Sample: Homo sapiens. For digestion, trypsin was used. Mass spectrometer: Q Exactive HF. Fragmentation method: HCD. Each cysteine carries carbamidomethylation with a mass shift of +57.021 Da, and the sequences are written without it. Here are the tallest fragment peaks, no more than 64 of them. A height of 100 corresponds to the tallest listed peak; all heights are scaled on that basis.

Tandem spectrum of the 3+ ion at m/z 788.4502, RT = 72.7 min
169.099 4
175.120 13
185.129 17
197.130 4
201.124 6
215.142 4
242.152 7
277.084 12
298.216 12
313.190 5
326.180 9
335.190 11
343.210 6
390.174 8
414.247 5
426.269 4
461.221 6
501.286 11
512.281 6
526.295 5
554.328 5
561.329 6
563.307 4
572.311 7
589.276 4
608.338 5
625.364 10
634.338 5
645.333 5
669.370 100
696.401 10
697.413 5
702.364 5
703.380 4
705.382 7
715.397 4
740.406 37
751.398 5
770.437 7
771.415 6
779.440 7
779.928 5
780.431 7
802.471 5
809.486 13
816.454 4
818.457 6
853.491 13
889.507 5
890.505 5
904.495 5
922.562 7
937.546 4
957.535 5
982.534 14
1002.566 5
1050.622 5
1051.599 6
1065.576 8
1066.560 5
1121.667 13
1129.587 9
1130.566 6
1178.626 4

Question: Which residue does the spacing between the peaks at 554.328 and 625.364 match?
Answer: Delta = 71.036; match: alanine (A) (residue mass 71.037).

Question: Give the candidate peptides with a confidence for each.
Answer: ALLAGQAALLQALM(ox)ELAPASAPAR, 0.99

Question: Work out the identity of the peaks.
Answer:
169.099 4 int. AP
175.120 13 y1
185.129 17 b2
197.130 4 none
201.124 6 none
215.142 4 none
242.152 7 int. LQ
277.084 12 int. M(ox)E
298.216 12 b3
313.190 5 int. LQA
326.180 9 y3-NH3
335.190 11 y7 2+
343.210 6 y3
390.174 8 none
414.247 5 y4
426.269 4 b5
461.221 6 none
501.286 11 y5
512.281 6 none
526.295 5 none
554.328 5 b6
561.329 6 none
563.307 4 none
572.311 7 y6
589.276 4 none
608.338 5 b7-NH3
625.364 10 b7
634.338 5 none
645.333 5 none
669.370 100 y7
696.401 10 b8
697.413 5 none
702.364 5 none
703.380 4 none
705.382 7 none
715.397 4 none
740.406 37 y8
751.398 5 none
770.437 7 none
771.415 6 none
779.440 7 none
779.928 5 none
780.431 7 none
802.471 5 none
809.486 13 b9
816.454 4 none
818.457 6 none
853.491 13 y9
889.507 5 none
890.505 5 none
904.495 5 none
922.562 7 b10
937.546 4 none
957.535 5 none
982.534 14 y10
1002.566 5 none
1050.622 5 b11
1051.599 6 none
1065.576 8 y11-CH4SO
1066.560 5 none
1121.667 13 b12
1129.587 9 y11
1130.566 6 none
1178.626 4 none

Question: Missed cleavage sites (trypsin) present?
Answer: None present.

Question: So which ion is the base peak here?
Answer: m/z 669.370 is identified as y7, representing the last 7 residues (PASAPAR), charge 1+.

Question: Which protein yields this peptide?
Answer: Protein HGH1 homolog (HGH1, Q9BTY7), residues 56 to 79.

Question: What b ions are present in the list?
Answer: b2, b3, b5, b6, b7, b8, b9, b10, b11 and b12.